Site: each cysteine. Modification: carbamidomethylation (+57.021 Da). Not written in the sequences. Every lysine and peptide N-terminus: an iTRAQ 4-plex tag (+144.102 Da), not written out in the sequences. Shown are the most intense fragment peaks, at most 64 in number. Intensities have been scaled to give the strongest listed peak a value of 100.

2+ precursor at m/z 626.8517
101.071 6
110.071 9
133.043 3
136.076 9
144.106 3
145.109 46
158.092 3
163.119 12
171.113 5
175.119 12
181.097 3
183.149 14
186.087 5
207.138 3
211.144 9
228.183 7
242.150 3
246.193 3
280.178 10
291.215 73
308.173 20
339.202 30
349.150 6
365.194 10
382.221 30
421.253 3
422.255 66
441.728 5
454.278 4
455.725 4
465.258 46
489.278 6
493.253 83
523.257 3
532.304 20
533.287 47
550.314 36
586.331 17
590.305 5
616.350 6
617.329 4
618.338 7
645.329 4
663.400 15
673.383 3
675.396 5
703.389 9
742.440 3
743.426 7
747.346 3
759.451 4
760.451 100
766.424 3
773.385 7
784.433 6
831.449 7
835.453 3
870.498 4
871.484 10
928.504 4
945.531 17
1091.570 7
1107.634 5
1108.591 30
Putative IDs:
- YGQPIQMK (0.99)
Theoretical neutral mass: 1251.6889 Da; Precursor error: -0.1 ppm; Backbone bonds with an ion: 7 of 7; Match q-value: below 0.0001; Source protein: Heat shock 70 kDa protein 4L (Hspa4l, P48722); Measured neutral mass: 1251.689 Da
Annotation:
101.071  imm. Q
136.076  imm. Y
145.109  intact tag
158.092  int. GQ-CO
183.149  int. PI-CO
186.087  int. GQ
211.144  int. PI
242.150  int. IQ
280.178  a1
291.215  y1
308.173  b1
339.202  int. QPI
365.194  b2
422.255  y2
465.258  a3
493.253  b3
532.304  y3-H2O
533.287  y3-NH3
550.314  y3
590.305  b4
618.338  precursor-NH3++
663.400  y4
675.396  a5
703.389  b5
743.426  y5-NH3
760.451  y5
831.449  b6
871.484  y6-NH3
928.504  y7-NH3
945.531  y7

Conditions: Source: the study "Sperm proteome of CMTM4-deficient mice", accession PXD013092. This sample is of Mus musculus origin. Recorded for this sample: material: sperm; itraq mix: Cmtm4 knockout and wild type. Proteins were cut into peptides with trypsin. Measurements were performed with Q Exactive as the instrument.